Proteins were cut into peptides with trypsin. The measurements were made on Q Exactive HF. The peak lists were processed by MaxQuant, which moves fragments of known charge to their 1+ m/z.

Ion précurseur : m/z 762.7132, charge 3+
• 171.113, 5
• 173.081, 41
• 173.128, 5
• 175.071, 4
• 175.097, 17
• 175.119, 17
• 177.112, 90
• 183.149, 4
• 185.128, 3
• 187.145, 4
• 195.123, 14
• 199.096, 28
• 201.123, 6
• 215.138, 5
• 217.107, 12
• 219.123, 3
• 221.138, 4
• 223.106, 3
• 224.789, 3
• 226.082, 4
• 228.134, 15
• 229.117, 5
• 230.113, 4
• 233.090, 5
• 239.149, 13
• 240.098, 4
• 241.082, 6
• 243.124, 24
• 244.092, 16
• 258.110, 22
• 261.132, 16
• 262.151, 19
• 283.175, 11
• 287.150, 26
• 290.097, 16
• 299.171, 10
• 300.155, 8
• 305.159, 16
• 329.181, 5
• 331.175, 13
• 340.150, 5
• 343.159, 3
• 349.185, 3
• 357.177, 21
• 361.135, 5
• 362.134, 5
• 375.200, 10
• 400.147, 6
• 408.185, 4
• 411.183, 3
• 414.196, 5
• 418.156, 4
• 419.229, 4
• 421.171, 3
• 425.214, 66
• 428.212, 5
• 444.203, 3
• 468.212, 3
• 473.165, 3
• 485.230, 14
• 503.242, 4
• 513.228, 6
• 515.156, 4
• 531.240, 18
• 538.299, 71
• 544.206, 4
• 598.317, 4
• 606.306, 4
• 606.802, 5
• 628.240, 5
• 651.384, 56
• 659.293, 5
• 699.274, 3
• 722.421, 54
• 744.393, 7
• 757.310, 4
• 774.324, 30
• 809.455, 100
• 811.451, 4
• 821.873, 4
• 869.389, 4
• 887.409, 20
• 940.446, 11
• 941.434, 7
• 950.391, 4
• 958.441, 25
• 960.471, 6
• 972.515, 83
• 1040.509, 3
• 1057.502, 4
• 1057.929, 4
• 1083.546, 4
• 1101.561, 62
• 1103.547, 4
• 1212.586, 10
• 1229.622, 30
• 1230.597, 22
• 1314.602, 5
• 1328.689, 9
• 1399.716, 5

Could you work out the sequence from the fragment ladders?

A neutral mass of 2285.118 Da follows from the precursor at m/z 762.7132 with charge 3+.

The y ions, taken from the C-terminus, build up from water plus a proton (19.018):
y1 175.119: +156.101 = R
y2 262.151: +87.032 = S
y3 425.214: +163.063 = Y
y4 538.299: +113.085 = L/I
y5 651.384: +113.085 = L/I
y6 722.421: +71.037 = A
y7 809.455: +87.034 = S
y8 972.515: +163.060 = Y
y9 1101.561: +129.046 = E
y10 1229.622: +128.061 = Q
y11 1328.689: +99.067 = V
y12 1399.716: +71.027 = A
Difference between MH+ and the last y ion: 886.41 = unidentified residues

The b-ion series, read from the N-terminus, with a start of 1.007 (one proton):
b2 175.071: +174.064 = a gap consistent with S + S
b3 290.097: +115.026 = D
b4 361.135: +71.038 = A
b5 418.156: +57.021 = G
b6 531.240: +113.084 = L/I
b7 659.293: +128.053 = Q
b8 774.324: +115.031 = D
b9 887.409: +113.085 = L/I
b10 958.441: +71.032 = A
b11 1057.502: +99.061 = V
b13 1314.602: +257.100 = perhaps A + W, or C(+57.02) + P, or E + Q (order unknown)

These steps get as far as [174.064 Da]DAGLQDLAVQEYSALLYSR, leaving the gaps open. Leu and Ile weigh the same, so both are written L.

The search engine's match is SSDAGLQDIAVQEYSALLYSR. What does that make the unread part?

Gap 174.064 -> SS (174.064)
The whole peptide comes to 2285.118 Da, against 2285.118 measured.

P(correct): 99%
Annotation: 809.455 = y7; 972.515 = y8; 538.299 = y4; 425.214 = y3; 1101.561 = y9; 651.384 = y5; 722.421 = y6; 1229.622 = y10; 774.324 = b8; 958.441 = b10; 258.110 = int QE; 357.177 = int LQD; 887.409 = b9; 262.151 = y2; 531.240 = b6; 175.119 = y1; 290.097 = b3; 244.092 = int QD; 228.134 = int VQ; 940.446 = b10-H2O; 1212.586 = y10-NH3; 299.171 = int GLQ; 1328.689 = y11; 300.155 = int DIA; 941.434 = b10-NH3; 201.123 = int DI-CO; 513.228 = b6-H2O; 400.147 = b5-H2O; 659.293 = b7; 428.212 = int QDIA; 414.196 = int GLQD; 1399.716 = y12; 229.117 = int DI; 1314.602 = b13; 606.802 = y10-NH3++; 171.113 = int GL; 361.135 = b4; 175.071 = b2; 606.306 = y10-H2O++; 1083.546 = y9-H2O; 408.185 = y3-NH3; 869.389 = b9-H2O; 240.098 = int QE-H2O; 230.113 = int QE-CO; 757.310 = b8-NH3; 503.242 = a6; 1057.502 = b11; 418.156 = b5; 185.128 = int IA; 421.171 = int QEY